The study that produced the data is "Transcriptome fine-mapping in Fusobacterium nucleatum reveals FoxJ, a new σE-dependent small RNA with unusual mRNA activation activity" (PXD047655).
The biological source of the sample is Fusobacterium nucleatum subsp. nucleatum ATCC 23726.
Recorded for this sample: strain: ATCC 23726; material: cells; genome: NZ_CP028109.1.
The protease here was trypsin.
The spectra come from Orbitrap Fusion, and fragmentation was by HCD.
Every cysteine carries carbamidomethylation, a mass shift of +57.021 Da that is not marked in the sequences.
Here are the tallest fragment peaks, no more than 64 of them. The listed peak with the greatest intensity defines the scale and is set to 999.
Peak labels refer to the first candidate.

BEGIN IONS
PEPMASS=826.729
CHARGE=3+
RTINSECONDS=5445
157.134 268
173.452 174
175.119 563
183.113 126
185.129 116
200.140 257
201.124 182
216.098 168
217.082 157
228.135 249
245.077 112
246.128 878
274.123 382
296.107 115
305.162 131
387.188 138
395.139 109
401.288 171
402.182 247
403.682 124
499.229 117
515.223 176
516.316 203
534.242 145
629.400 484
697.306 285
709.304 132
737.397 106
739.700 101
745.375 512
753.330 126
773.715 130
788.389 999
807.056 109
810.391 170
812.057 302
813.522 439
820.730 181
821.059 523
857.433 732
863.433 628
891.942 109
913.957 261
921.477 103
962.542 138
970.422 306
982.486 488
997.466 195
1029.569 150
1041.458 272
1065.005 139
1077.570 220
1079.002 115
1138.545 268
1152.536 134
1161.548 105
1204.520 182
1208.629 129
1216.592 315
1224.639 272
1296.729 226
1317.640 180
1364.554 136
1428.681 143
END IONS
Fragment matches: y1 +R at 175.119; y6 at 857.433; y13 2+ at 863.433; y14 2+ +T at 913.957; y15 2+ +H at 982.486; y18 3+ +GGR at 745.375; y19 3+ +E at 788.389; b2 +DE at 245.077; b5 +GGR at 515.223; b7 +HT at 753.330; b9 2+ +PF at 499.229; b18 2+ at 1079.002; b19 2+ +F at 1152.536; y2-NH3 at 305.162; y9-NH3 at 1216.592; y10-NH3 at 1317.640; a2 at 217.082; precursor-H2O 3+ at 820.730; precursor-NH3 3+ at 821.059
Candidates, best first:
#1 DEGGRHTPFFTGYRPQFYFR (good, 90%)
Modifications: none
Matched intensity: 41%
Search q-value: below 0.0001
Protein: Elongation factor Tu (tuf, Q8R603)
Order not fixed by the main ion series: G3-R5, P8-F9, F10-R14, P15-Y18